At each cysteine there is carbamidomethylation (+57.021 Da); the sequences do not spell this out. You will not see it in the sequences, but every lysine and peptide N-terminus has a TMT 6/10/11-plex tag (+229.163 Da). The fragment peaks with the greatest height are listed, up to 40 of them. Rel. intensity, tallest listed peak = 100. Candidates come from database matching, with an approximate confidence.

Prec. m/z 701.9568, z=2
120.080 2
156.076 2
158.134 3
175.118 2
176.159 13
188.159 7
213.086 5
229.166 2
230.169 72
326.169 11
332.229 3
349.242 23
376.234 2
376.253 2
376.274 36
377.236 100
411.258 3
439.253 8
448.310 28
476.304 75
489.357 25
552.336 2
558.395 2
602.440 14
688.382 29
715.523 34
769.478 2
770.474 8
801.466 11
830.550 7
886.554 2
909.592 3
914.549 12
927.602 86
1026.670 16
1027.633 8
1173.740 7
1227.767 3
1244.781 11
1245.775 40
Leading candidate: FVPDLLLK (confident)
Error: -0.8 ppm
Share of listed intensity explained: 84%
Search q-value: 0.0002
Source protein: NAD(P)H-hydrate epimerase (v1g228490, A7RPT4)
Location: 202-209
Species: Nematostella vectensis
Precursor neutral mass: 1401.899 Da
Fragment ions: 376.274 y1, 489.357 y2, 602.440 y3, 715.523 y4, 830.550 y5, 927.602 y6, 1026.670 y7, 377.236 b1, 476.304 b2, 688.382 b4, 801.466 b5, 914.549 b6, 1027.633 b7, 909.592 y6-H2O, 349.242 a1, 448.310 a2, 886.554 a6, 213.086 int. PD, 326.169 int. PDL, 439.253 int. PDLL, 552.336 int. PDLLL, 120.080 imm F, 230.169 whole tag

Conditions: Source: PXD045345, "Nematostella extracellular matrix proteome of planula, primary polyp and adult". The material is from Nematostella vectensis. Sample conditions: material: decellularized mesoglea (extracellular matrix). Protease used: trypsin. For these measurements the instrument was Q Exactive.